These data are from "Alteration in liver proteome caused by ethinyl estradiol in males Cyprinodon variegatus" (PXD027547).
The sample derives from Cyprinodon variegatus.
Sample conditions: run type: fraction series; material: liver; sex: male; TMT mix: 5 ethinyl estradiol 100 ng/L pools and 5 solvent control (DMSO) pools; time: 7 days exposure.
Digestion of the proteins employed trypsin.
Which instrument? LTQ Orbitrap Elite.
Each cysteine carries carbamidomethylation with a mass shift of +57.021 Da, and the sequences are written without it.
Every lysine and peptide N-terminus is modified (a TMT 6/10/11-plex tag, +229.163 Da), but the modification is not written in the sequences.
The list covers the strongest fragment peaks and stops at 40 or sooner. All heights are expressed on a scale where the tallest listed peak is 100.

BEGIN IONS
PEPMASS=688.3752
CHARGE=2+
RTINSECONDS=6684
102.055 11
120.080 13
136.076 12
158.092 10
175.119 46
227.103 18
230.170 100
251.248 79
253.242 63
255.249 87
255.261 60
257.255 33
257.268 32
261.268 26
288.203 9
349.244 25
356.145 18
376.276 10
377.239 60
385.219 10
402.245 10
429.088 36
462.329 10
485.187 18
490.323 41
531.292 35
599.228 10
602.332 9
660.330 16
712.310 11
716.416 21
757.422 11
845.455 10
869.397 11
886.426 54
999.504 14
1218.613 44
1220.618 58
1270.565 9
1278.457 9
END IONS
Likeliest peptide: FLPEEENLR (confidence 0.99)
PTMs: only the fixed ones
Molecular formula: C59[13C]4H99N14[15N]O19
Calculated monoisotopic mass: 1374.7346 Da
Mass error: +0.9 ppm
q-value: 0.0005
Protein's organism: Cyprinodon variegatus
Neutral mass: 1374.736 Da
Residues whose order the peaks leave open: P3-E4
Marked peaks: 230.170 intact tag | 377.239 b1 | 886.426 y7 | 175.119 y1 | 490.323 b2 | 531.292 y4 | 349.244 a1 | 716.416 b4 | 356.145 PEE internal | 485.187 PEEE internal | 660.330 y5 | 999.504 y8 | 120.080 imm F | 102.055 imm E | 712.310 PEEENL internal | 869.397 y7-NH3 | 158.092 y1-NH3 | 462.329 a2 | 385.219 y3-NH3 | 599.228 PEEEN internal | 402.245 y3 | 845.455 b5 | 288.203 y2